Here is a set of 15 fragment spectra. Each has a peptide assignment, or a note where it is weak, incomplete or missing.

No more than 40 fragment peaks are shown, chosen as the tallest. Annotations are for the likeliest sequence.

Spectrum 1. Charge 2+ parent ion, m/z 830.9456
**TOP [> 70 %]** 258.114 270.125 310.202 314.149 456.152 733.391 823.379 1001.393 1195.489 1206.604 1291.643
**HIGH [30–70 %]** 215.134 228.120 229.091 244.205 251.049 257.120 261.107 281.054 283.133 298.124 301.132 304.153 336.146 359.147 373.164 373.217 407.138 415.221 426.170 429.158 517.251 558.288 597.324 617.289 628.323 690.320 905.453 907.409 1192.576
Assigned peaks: no assignments
Top hit: unidentified
Observed mass: 1659.877 Da

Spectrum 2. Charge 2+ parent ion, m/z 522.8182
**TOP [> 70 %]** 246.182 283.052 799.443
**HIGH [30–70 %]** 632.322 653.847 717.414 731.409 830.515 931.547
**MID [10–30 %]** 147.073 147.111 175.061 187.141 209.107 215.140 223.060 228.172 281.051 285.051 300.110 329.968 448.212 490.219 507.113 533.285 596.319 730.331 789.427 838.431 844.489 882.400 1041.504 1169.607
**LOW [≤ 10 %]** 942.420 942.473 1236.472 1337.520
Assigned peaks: y1 +K = 147.111; y2 +V = 246.182; y6 = 717.414; y7 +L = 830.515; y8 +T = 931.547; b2 +LT = 215.140; b7 = 799.443; y2-H2O = 228.172; a2 = 187.141
Top hit: LTLDKLDVK
Confidence: moderate
Observed mass: 1043.622 Da

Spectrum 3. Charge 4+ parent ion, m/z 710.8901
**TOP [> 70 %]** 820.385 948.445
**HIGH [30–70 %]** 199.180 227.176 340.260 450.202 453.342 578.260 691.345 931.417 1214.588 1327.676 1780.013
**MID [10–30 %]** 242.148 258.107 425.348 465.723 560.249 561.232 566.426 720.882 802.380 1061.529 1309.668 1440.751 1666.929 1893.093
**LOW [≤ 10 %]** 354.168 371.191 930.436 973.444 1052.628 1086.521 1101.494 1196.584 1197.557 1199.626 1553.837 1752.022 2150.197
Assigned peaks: no assignments
Top hit: unassigned
Observed mass: 2839.531 Da

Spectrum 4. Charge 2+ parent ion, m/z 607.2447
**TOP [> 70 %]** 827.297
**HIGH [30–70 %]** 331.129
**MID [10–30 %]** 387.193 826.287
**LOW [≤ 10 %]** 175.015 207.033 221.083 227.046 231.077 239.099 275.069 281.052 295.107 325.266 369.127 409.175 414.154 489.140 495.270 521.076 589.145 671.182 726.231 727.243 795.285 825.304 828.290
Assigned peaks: no assignments
Top hit: none found
Observed mass: 1212.475 Da

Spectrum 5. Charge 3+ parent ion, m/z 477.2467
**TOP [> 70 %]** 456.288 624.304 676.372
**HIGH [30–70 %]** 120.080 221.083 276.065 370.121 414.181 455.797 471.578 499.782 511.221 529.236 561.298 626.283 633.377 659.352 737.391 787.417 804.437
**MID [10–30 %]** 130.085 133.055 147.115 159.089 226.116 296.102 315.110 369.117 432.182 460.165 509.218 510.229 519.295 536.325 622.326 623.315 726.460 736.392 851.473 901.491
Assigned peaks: no assignments
Top hit: unassigned
Observed mass: 1428.718 Da

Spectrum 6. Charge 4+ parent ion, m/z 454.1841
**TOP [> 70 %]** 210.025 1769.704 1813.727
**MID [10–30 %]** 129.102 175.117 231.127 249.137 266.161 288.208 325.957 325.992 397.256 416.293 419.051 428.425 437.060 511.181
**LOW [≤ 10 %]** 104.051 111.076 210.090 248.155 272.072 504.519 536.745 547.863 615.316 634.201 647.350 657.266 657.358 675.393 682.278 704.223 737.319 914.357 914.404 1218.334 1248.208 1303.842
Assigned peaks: no assignments
Top hit: no peptide assigned
Observed mass: 1812.707 Da

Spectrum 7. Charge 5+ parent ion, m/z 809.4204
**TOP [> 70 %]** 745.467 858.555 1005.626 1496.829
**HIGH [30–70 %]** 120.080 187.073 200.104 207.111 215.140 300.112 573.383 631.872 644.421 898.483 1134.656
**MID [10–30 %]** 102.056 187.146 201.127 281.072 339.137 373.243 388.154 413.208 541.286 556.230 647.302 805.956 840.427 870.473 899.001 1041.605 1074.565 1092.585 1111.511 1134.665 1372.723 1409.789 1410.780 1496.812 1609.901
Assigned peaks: no assignments
Top hit: unassigned
Observed mass: 4042.066 Da

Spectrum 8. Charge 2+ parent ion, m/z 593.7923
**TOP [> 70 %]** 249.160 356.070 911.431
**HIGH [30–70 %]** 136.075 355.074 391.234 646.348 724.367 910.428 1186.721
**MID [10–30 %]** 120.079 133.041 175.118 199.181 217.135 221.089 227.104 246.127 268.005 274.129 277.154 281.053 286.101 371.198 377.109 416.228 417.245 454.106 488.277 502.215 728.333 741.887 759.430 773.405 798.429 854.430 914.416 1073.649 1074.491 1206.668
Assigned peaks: y3 +PFK = 391.234; y6 +FAD = 724.367; y8 +GE = 910.428; b2 +LY = 277.154; a2 = 249.160; imm. F = 120.079; imm. Y = 136.075
Top hit: LYGEFADPFK
Confidence: weak
Observed mass: 1185.570 Da

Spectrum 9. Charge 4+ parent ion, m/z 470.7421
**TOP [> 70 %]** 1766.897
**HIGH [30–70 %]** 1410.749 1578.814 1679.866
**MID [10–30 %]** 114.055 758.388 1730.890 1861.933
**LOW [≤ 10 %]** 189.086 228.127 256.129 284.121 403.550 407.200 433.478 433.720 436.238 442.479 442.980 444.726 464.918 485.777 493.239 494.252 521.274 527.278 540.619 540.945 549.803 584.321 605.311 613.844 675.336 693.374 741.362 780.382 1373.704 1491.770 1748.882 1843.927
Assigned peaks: no assignments
Top hit: no confident match
Observed mass: 1878.939 Da

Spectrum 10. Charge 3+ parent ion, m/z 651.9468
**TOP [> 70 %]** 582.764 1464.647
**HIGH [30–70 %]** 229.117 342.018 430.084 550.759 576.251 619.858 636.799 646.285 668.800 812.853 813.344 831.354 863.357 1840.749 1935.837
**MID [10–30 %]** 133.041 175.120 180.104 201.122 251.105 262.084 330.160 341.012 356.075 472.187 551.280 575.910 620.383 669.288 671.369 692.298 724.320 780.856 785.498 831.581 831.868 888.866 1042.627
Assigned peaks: y1 +R = 175.120; y10²⁺ = 582.764; y12²⁺ +GD = 668.800; y13 +Q = 1464.647; y15²⁺ +TC(cam) = 863.357; y15³⁺ = 575.910; y16 +D = 1840.749; b2 +ID = 229.117; b3 +T = 330.160; y13-NH3²⁺ = 724.320; b4-H2O = 472.187; a2 = 201.122
Top hit: IDTC(cam)QGDSGGPLM(ox)C(cam)RDR
Confidence: strong
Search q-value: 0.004
Observed mass: 1952.819 Da

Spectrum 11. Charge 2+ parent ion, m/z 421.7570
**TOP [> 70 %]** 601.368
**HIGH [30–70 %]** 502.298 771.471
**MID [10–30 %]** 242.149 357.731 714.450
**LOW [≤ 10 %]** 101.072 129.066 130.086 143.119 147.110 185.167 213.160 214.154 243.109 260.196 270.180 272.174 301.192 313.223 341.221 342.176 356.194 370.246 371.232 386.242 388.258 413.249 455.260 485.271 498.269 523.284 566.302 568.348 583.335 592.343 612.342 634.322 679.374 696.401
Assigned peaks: y2 +IK = 260.196; y3 +Q = 388.258; y4 +N = 502.298; y5 +V = 601.368; y5²⁺ = 301.192; y6 +L = 714.450; y6²⁺ = 357.731; y7 +G = 771.471; y7²⁺ = 386.242; b2 +AG = 129.066; b3 +L = 242.149; b4 +V = 341.221; b5 +N = 455.260; b7 +QI = 696.401; y1-NH3 = 130.086; y3-H2O = 370.246; y3-NH3 = 371.232; y4-NH3 = 485.271; b6-NH3 = 566.302; b7-NH3 = 679.374; a2 = 101.072; a3 = 214.154; a4 = 313.223; parent-NH3²⁺ = 413.249; LV-CO internal = 185.167; LV internal = 213.160; NQ internal = 243.109; GLV internal = 270.180; VNQ internal = 342.176; NQI internal = 356.194
Top hit: AGLVNQIK
Confidence: strong
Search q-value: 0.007
Observed mass: 841.499 Da

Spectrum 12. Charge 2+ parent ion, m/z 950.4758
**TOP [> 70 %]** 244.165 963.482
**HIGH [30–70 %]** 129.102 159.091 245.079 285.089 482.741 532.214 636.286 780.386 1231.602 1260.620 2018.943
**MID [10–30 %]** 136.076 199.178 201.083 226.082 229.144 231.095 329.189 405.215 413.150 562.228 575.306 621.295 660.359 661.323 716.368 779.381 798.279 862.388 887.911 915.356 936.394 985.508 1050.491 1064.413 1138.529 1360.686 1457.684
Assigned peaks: no assignments
Top hit: no peptide assigned
Observed mass: 1898.937 Da

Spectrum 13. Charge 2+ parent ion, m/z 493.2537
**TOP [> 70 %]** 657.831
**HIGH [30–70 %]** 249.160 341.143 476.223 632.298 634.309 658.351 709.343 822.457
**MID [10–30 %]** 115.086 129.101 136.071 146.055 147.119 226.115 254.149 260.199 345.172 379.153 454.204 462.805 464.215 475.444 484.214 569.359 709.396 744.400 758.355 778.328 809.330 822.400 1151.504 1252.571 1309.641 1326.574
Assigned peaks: no assignments
Top hit: no reliable match
Observed mass: 984.493 Da

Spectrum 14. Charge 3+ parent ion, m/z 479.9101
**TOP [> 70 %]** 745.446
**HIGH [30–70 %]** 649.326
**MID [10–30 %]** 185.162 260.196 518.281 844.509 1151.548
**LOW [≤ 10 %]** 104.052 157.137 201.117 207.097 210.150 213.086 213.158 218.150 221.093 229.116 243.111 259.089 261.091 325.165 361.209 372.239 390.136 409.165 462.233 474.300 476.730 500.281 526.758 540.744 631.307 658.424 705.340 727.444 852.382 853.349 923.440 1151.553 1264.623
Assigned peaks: no assignments
Top hit: no peptide assigned
Observed mass: 1436.708 Da

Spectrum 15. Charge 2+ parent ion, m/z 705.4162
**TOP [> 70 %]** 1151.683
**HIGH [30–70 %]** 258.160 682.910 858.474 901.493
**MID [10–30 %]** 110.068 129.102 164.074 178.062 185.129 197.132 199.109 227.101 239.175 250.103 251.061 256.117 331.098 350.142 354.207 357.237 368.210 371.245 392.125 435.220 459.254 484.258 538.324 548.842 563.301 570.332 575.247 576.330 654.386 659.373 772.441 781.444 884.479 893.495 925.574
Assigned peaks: no assignments
Top hit: unassigned
Observed mass: 1408.818 Da

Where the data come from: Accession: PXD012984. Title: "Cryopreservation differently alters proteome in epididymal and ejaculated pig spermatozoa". The sample comes from Sus scrofa domesticus. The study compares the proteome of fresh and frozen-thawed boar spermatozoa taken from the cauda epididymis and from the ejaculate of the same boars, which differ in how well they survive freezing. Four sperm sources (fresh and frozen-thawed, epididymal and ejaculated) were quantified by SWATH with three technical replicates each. Sample details: material: spermatozoa. The protein sample was treated with trypsin for digestion. Measured on TripleTOF 5600.